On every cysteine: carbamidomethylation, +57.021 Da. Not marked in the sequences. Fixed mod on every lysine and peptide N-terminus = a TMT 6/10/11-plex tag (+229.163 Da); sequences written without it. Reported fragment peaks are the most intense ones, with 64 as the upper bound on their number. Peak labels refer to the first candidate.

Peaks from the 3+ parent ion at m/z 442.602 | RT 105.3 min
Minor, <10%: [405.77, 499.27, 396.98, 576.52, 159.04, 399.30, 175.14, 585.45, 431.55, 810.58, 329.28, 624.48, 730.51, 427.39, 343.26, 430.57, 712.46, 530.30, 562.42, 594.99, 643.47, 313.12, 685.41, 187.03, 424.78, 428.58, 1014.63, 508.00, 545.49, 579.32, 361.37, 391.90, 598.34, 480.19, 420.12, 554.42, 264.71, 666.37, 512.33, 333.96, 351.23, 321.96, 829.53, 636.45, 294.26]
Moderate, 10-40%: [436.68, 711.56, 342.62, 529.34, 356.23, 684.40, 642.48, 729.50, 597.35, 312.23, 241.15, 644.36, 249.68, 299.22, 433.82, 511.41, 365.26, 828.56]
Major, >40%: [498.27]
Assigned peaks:
175.14  y1
312.23  y2
498.27  y3
249.68  y3^2
597.35  y4
299.22  y4^2
684.40  y5
342.62  y5^2
399.30  y6^2
329.28  b1
529.34  b3
642.48  b4
729.50  b5
365.26  b5^2
828.56  b6
1014.63  b7
508.00  b7^2
576.52  b8^2
666.37  y5-H2O
433.82  y7-H2O^2
511.41  b3-H2O
624.48  b4-H2O
711.56  b5-H2O
356.23  b5-H2O^2
810.58  b6-H2O
405.77  b6-H2O^2
436.68  precursor-H2O^3
159.04  imm. W
512.33  b3-H2O isotope
530.30  b3 isotope
598.34  y4 isotope
643.47  b4 isotope
685.41  y5 isotope
712.46  b5-H2O isotope
730.51  b5 isotope
829.53  b6 isotope
Likeliest peptide: VLSLSVWHR 0.99
Modifications: only the fixed ones
Bond coverage: 7 of 8
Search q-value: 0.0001
From protein: Synaptotagmin-like protein 1 (SYTL1, Q8IYJ3)
Position in protein: 347-355

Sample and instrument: Sample source (organism): Homo sapiens. The protein sample was treated with trypsin for digestion. Mass spectrometer Orbitrap Fusion Lumos, fragmentation CID. Low-resolution MS/MS; allow 0.5 m/z on fragment masses.